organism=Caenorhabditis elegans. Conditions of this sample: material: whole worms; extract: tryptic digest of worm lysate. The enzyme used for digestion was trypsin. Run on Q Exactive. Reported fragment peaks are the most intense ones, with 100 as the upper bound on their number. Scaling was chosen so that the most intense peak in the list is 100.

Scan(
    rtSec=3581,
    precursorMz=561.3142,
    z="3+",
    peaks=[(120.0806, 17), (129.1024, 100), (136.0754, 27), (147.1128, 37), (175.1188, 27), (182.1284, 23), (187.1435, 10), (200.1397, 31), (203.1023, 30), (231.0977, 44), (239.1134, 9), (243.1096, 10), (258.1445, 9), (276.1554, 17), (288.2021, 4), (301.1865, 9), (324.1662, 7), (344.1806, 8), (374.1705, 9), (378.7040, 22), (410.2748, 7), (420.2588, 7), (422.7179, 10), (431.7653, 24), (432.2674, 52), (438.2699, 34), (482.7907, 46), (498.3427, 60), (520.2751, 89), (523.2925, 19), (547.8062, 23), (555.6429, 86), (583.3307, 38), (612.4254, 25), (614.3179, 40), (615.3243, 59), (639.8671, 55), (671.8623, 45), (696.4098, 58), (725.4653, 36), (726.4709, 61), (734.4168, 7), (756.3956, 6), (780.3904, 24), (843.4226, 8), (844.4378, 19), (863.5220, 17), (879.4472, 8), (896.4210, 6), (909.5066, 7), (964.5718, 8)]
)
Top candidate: QVKVPTSVSHVPFEK
Probability correct: 0.90
Elemental formula: C77H124N20O22
Source protein: E1 ubiquitin-activating enzyme (uba-1, Q27481)
Organism: Caenorhabditis elegans
Measured neutral mass: 1680.921 Da
Residues the ladder does not order: Q1-V4, P5-V8, H10-V11, P12-F13
Fragment matches: 129.1024: y1-H2O; 520.2751: y4; 555.6429: precursor-NH3³⁺; 614.3179: y11²⁺; 147.1128: y1; 438.2699: b4-NH3; 200.1397: a2; 378.7040: y6²⁺; 523.2925: b10-H2O²⁺; 276.1554: y2; 120.0806: immonium F; 258.1445: y2-H2O; 374.1705: PFE internal; 843.4226: y7; 420.2588: b8²⁺; 324.1662: VSH internal; 909.5066: b9-NH3; 756.3956: y6